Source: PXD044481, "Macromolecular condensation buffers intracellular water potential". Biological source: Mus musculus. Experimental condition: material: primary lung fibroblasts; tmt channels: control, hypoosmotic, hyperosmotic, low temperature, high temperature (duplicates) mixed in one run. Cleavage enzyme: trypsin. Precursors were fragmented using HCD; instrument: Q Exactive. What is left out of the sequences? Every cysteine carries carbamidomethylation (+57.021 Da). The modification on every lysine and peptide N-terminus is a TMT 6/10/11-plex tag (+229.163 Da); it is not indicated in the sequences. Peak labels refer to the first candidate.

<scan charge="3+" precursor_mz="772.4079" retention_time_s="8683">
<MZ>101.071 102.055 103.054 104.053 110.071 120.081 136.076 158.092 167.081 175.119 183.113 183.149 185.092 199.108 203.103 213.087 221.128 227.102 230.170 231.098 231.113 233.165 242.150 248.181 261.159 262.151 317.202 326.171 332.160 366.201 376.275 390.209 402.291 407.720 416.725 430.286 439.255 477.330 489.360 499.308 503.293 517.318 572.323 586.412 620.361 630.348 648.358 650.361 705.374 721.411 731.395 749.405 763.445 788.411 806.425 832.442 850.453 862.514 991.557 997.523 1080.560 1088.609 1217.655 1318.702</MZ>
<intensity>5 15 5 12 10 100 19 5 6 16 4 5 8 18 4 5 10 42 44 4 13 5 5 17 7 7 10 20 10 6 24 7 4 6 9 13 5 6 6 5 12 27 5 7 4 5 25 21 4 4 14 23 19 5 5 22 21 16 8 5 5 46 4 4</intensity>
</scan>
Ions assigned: 175.119 = y1, 262.151 = y2, 390.209 = y3, 503.293 = y4, 650.361 = y5, 763.445 = y6, 862.514 = y7, 991.557 = y8, 1088.609 = y9, 1217.655 = y10, 1318.702 = y11, 317.202 = b1, 430.286 = b2, 517.318 = b3, 648.358 = b4, 749.405 = b5, 850.453 = b6, 997.523 = b7, 158.092 = y1-NH3, 499.308 = b3-H2O, 630.348 = b4-H2O, 731.395 = b5-H2O, 832.442 = b6-H2O, 1080.560 = b8-H2O, 402.291 = a2, 620.361 = a4, 721.411 = a5, 185.092 = int(TT-H2O), 199.108 = int(EP-CO), 203.103 = int(TT), 213.087 = int(TE-H2O), 227.102 = int(EP), 231.098 = int(TE), 233.165 = int(LF-CO), 242.150 = int(LQ), 261.159 = int(LF), 326.171 = int(PEV), 439.255 = int(PEVL), 101.071 = Imm-Q, 102.055 = Imm-E, 104.053 = Imm-M, 120.081 = Imm-F, 230.170 = tag ion
Match: SISMTTFTEPEVLFLQSR
ID confidence: confident, 99%
Precursor mass error: -2.7 ppm
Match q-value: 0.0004
Protein match: Arf-GAP domain and FG repeat-containing protein 2 (Agfg2, Q80WC7)
Location: 85-102
Organism: Mus musculus
Precursor neutral mass: 2314.202 Da